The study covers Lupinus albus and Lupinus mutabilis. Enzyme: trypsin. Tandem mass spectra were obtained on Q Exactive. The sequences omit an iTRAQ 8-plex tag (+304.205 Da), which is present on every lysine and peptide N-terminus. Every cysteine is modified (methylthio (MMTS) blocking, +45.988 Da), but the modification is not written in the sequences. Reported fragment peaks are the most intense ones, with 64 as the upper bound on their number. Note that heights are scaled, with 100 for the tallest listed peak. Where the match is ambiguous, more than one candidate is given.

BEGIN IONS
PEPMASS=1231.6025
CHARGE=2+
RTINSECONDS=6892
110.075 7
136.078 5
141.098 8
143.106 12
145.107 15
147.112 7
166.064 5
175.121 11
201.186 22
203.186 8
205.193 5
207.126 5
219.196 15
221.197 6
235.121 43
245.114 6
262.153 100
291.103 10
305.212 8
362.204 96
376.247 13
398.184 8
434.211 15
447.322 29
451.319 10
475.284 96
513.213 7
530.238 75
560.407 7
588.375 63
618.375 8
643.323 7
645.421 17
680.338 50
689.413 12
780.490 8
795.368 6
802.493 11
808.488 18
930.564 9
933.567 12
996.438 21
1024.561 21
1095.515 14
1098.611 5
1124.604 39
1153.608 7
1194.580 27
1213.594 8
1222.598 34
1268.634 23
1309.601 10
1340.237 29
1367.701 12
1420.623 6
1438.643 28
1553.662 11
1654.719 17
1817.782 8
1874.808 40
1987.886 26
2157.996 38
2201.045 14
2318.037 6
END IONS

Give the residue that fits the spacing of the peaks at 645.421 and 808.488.
The spacing of 163.067 matches tyrosine (Y), whose residue mass is 163.063.

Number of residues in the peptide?
The peptide is 20 residues long.

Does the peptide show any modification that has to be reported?
No modifications to list.

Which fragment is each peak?
175.121 is y1 +R, 262.153 is y2 +S, 680.338 is y6, 795.368 is y7 +D, 996.438 is y9 +SN, 1095.515 is y10 +V, 1194.580 is y11 +V, 1309.601 is y12 +D, 1438.643 is y13 +E, 1553.662 is y14 +D, 1654.719 is y15 +T, 1817.782 is y16 +Y, 1874.808 is y17 +G, 1987.886 is y18 +L, 645.421 is b4, 808.488 is b5 +Y, 1024.561 is b7 +TD, 1153.608 is b8 +E, 1268.634 is b9 +D, 1367.701 is b10 +V, 2201.045 is b18, 1420.623 is y13-H2O, 447.322 is a2, 560.407 is a3, 780.490 is a5, 1222.598 is p-H2O 2+, 136.078 is immonium Y, 305.212 is tag ion

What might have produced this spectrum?
GILGYTDEDVVSNDFVGDSR
Chance of being right: 0.99

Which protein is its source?
Glyceraldehyde-3-phosphate dehydrogenase (Lalb_Chr25g0284501, A0A6A5M2Q2, Lupinus albus), residues 357 to 376; it is shared, with other genes numbering 1.